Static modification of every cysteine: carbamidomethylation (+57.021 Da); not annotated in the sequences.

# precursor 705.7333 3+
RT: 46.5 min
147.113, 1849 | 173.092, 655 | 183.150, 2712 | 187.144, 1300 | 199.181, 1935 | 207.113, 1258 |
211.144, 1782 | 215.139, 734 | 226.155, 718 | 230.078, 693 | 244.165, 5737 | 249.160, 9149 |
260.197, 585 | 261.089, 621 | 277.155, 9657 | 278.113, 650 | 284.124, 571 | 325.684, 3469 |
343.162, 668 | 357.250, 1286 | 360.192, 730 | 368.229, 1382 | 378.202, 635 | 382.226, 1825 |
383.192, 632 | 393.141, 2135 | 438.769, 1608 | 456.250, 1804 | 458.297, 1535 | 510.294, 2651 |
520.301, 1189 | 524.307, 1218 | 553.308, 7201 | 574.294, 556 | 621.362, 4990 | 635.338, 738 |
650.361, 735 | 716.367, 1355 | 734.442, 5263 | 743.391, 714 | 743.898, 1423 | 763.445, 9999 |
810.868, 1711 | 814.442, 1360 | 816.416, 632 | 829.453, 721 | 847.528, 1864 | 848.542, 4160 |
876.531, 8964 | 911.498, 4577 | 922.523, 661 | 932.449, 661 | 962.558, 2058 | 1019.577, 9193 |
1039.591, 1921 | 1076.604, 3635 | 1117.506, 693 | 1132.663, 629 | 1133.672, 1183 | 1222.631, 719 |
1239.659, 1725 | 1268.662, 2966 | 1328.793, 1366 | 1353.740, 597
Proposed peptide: GRPLEPILYNDILYTLPK (confidence 0.99)
PTMs: none
Formula: C100H159N23O27
Cleavages seen: 13 of 17
Source protein: Focadhesin (FOCAD, Q5VW36)
Order not shown by the fragments: G1-E5
Assigned peaks:
147.113, 1849 y1 | 173.092, 655 ? | 183.150, 2712 PL-CO internal | 187.144, 1300 TL-CO internal | 199.181, 1935 ? | 207.113, 1258 ? |
211.144, 1782 PL internal | 215.139, 734 TL internal | 226.155, 718 y2-H2O | 230.078, 693 ND internal | 244.165, 5737 y2 | 249.160, 9149 ? |
260.197, 585 ? | 261.089, 621 ? | 277.155, 9657 b5^2 | 278.113, 650 YN internal | 284.124, 571 ? | 325.684, 3469 b6^2 |
343.162, 668 NDI internal | 357.250, 1286 y3 | 360.192, 730 LYT-H2O internal | 368.229, 1382 ? | 378.202, 635 LYT internal | 382.226, 1825 b7^2 |
383.192, 632 ? | 393.141, 2135 YND internal | 438.769, 1608 b8^2 | 456.250, 1804 ? | 458.297, 1535 y4 | 510.294, 2651 ? |
520.301, 1189 b9^2 | 524.307, 1218 ? | 553.308, 7201 b5 | 574.294, 556 ? | 621.362, 4990 y5 | 635.338, 738 ? |
650.361, 735 b6 | 716.367, 1355 ? | 734.442, 5263 y6 | 743.391, 714 ? | 743.898, 1423 ? | 763.445, 9999 b7 |
810.868, 1711 ? | 814.442, 1360 ? | 816.416, 632 ? | 829.453, 721 b14^2 | 847.528, 1864 y7 | 848.542, 4160 ? |
876.531, 8964 b8 | 911.498, 4577 ? | 922.523, 661 ? | 932.449, 661 ? | 962.558, 2058 y8 | 1019.577, 9193 ? |
1039.591, 1921 b9 | 1076.604, 3635 y9 | 1117.506, 693 ? | 1132.663, 629 ? | 1133.672, 1183 ? | 1222.631, 719 y10-NH3 |
1239.659, 1725 y10 | 1268.662, 2966 b11 | 1328.793, 1366 ? | 1353.740, 597 ?

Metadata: Sample origin: Homo sapiens. Sample details: run type: fraction series; strain: Hep3B; material: cells; health: hepatocellular carcinoma; method: Q Exactive, data-dependent LC-MS/MS; fraction: fraction 15. The experiment used HCD for fragmentation.